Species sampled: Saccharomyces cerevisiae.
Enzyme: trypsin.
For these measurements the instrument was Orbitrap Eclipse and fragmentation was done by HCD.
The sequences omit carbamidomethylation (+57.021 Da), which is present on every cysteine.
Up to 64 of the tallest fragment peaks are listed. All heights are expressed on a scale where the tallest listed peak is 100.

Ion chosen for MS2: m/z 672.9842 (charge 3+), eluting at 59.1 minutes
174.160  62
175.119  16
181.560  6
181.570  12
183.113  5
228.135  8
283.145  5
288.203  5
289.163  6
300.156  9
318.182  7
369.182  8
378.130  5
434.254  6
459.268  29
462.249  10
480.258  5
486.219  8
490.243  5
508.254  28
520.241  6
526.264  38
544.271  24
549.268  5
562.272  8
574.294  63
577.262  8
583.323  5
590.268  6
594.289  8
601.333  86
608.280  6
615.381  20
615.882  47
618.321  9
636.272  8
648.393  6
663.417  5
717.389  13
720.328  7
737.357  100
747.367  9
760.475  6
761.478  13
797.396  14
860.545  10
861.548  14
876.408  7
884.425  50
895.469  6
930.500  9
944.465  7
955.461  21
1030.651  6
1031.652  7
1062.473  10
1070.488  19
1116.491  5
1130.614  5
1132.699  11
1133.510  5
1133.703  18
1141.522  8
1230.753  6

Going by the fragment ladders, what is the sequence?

The neutral mass is 2015.931 Da for the 3+ precursor at m/z 672.9842.

Here is the y series, read from the C-terminus and starting from water plus a proton (19.018):
y1 175.119: +156.101 = R
y2 289.163: +114.044 = N
y 459.268: +170.105 = possibly A + V, or G + L/I (order not shown)
y 574.294: +115.026 = D
y 737.357: +163.063 = Y
y 884.425: +147.068 = F
y 955.461: +71.036 = A
y 1070.488: +115.027 = D
y 1141.522: +71.034 = A
MH+ minus the last y ion: 875.42 = a stretch that the mass alone does not identify

Reading the b ions from the N-terminus, with a proton (1.007) as the start:
b2 228.135: +227.128 = possibly A + R, or L/I + N, or Q + V (order not shown)
b 577.262: +349.127 = possibly W + Y (order not shown)
b 747.367: +170.105 = possibly A + V, or G + L/I (order not shown)
b 876.408: +129.041 = E
b 1062.473: +186.065 = possibly W, or A + D, or E + G (order not shown)
b 1133.510: +71.037 = A

What the steps support is {227.128}{349.127}{170.105}EADAFYD{170.105}NR; they leave the rest open.

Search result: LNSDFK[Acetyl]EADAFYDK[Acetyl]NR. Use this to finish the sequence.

227.128 = LN (calculated 227.127)
349.127 = SDF (calculated 349.127)
170.105 = K[Acetyl] (calculated 170.106)
170.105 = K[Acetyl] (calculated 170.106)
Its calculated mass is 2015.922 Da, and the precursor gives 2015.931.

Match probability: 90%
Fragment matches: 175.119 [y1], 228.135 [b2], 289.163 [y2], 369.182 [y5(2+)], 459.268 [y3], 486.219 [int. K[Acetyl]EAD], 520.241 [int. SDFK[Acetyl]], 549.268 [a5], 574.294 [y4], 577.262 [b5], 720.328 [y5-NH3], 737.357 [y5], 747.367 [b6], 876.408 [b7], 884.425 [y6], 955.461 [y7], 1062.473 [b9], 1070.488 [y8], 1116.491 [b10-NH3], 1133.510 [b10], 1141.522 [y9]